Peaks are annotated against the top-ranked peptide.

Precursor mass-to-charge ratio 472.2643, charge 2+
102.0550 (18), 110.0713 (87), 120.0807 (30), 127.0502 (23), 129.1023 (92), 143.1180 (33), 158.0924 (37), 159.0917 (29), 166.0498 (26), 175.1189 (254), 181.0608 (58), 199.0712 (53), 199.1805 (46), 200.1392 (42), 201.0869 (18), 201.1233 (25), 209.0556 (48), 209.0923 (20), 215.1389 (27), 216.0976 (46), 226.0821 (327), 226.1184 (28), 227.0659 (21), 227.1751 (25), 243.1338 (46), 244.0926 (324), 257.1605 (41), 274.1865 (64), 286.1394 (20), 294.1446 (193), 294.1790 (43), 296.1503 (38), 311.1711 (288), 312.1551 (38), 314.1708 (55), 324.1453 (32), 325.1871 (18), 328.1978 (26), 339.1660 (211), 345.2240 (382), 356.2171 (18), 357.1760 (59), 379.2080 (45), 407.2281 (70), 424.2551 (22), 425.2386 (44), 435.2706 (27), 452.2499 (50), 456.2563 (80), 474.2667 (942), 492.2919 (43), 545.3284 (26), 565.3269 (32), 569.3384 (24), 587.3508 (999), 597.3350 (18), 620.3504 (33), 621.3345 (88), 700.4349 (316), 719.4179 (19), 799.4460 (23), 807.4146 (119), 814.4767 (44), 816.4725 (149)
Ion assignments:
- a1, 102.0550
- y1-NH3, 158.0924
- y1, 175.1189
- internal IL-CO, 199.1805
- internal EA, 201.0869
- internal LE-CO, 215.1389
- a2, 216.0976
- b2-H2O, 226.0821
- b2-NH3, 227.0659
- internal IL, 227.1751
- internal LE, 243.1338
- b2, 244.0926
- y2-NH3, 257.1605
- y2, 274.1865
- y5++, 294.1790
- internal LEA, 314.1708
- y3-NH3, 328.1978
- b3-H2O, 339.1660
- y3, 345.2240
- internal ILE, 356.2171
- b3, 357.1760
- b4-H2O, 452.2499
- y4-H2O, 456.2563
- y4, 474.2667
- y5-H2O, 569.3384
- y5, 587.3508
- y6, 700.4349
- y7, 814.4767
What it could be:
1. ENILEAVR: confident, 99%
Molecular formula: C40H70N12O14
Mass error: +0.6 ppm
Bond coverage: 7 of 7
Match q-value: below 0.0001
Source protein: Aminotransferase class I/classII large domain-containing protein (CHLRE_17g734200v5, A8IW39)
Residues: 424-431
Taxon: Chlamydomonas reinhardtii
Order taken from the database: none

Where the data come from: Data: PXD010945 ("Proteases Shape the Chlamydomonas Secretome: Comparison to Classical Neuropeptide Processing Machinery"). Sample from Chlamydomonas reinhardtii. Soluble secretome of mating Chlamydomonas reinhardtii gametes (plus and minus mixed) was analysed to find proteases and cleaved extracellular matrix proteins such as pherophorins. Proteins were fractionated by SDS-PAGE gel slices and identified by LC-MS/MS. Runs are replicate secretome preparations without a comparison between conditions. Conditions of this sample: material: soluble secretome of mating gametes; extract: SDS-PAGE gel slice, tryptic digest. For digestion, trypsin was used. MS instrument: Orbitrap Fusion.